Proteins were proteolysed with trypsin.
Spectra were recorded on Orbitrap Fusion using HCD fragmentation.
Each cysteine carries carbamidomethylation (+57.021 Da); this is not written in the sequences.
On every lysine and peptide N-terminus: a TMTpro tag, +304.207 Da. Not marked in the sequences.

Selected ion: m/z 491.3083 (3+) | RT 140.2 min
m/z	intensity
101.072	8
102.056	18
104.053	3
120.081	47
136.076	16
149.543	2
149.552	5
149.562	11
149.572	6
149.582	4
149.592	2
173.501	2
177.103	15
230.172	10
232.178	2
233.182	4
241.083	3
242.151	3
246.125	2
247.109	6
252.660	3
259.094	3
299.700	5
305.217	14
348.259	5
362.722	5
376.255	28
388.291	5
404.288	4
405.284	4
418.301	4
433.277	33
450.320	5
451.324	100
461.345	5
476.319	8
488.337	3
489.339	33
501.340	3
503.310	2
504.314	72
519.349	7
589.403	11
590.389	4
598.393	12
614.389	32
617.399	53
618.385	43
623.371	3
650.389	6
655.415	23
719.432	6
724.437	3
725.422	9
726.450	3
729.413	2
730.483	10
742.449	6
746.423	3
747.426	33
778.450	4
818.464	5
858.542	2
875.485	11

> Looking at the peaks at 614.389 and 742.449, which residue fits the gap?
It works out to 128.060, which fits glutamine (Q) (residue mass 128.059).

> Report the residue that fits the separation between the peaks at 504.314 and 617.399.
The interval measures 113.085 and matches leucine or isoleucine (L/I), residue mass 113.084.

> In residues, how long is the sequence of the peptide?
Length: 7 residues.

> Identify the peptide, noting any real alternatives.
- QALLQYK [99%]

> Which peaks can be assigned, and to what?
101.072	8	imm Q
102.056	18	?
104.053	3	?
120.081	47	?
136.076	16	imm Y
149.543	2	?
149.552	5	?
149.562	11	?
149.572	6	?
149.582	4	?
149.592	2	?
173.501	2	?
177.103	15	?
230.172	10	?
232.178	2	?
233.182	4	?
241.083	3	?
242.151	3	internal-LQ
246.125	2	?
247.109	6	?
252.660	3	?
259.094	3	?
299.700	5	?
305.217	14	intact tag
348.259	5	?
362.722	5	?
376.255	28	?
388.291	5	?
404.288	4	?
405.284	4	a1
418.301	4	?
433.277	33	b1
450.320	5	?
451.324	100	y1
461.345	5	?
476.319	8	a2
488.337	3	?
489.339	33	?
501.340	3	?
503.310	2	?
504.314	72	b2
519.349	7	?
589.403	11	a3
590.389	4	?
598.393	12	?
614.389	32	y2
617.399	53	b3
618.385	43	?
623.371	3	?
650.389	6	?
655.415	23	?
719.432	6	?
724.437	3	y3-H2O
725.422	9	y3-NH3
726.450	3	?
729.413	2	?
730.483	10	b4
742.449	6	y3
746.423	3	?
747.426	33	?
778.450	4	?
818.464	5	?
858.542	2	b5
875.485	11	?
Looks chimeric with: ALEEAGFK, charge 3, m/z 491.63; its peaks: b2 = 489.34 | y2 = 598.39 | b3 = 618.39 | y3 = 655.42 | y4 = 726.45 | b4 = 747.43 | b5 = 818.46 | b6 = 875.49